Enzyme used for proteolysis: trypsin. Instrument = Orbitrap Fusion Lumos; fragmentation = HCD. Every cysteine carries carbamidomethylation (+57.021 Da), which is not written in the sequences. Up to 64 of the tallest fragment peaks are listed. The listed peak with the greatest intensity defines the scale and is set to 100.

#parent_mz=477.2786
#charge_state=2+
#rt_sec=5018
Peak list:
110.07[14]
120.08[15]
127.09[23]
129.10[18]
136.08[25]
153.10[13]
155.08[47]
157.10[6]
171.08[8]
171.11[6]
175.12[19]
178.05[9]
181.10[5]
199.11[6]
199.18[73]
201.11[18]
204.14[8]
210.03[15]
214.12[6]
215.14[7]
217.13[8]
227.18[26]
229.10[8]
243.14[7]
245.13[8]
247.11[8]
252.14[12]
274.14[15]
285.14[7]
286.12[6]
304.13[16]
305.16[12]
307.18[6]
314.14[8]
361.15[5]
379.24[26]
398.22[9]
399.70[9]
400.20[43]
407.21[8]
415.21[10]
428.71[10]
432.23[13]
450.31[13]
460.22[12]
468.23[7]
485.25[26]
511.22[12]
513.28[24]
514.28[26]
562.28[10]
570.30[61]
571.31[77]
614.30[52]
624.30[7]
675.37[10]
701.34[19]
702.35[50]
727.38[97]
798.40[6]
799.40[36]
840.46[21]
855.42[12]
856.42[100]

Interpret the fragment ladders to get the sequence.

The uncharged mass of the precursor at m/z 477.2786 (2+) is 952.543 Da.

Stepping through the y ions from the C-terminus, beginning from water plus a proton (19.018):
y1 175.12: +156.10 = R
y3 485.25: +310.13 = possibly F + Y
y4 614.30: +129.05 = E
y5 727.38: +113.08 = L/I
y6 840.46: +113.08 = L/I
Last y ion to whole peptide (MH+): 113.09 = L/I

Reading, N- to C-terminus: LLLE[310.13]R (unresolved stretches are given as masses). Each L may be isoleucine.

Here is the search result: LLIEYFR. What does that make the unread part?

310.13 Da is YF, whose residues add up to 310.132.
Total: 952.538 Da calculated, 952.543 Da from the precursor.

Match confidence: 99%
Ions assigned: 175.12 y1 | 485.25 y3 | 614.30 y4 | 727.38 y5 | 840.46 y6 | 227.18 b2 | 305.16 y2-NH3 | 468.23 y3-NH3 | 199.18 a2 | 120.08 immonium F | 136.08 immonium Y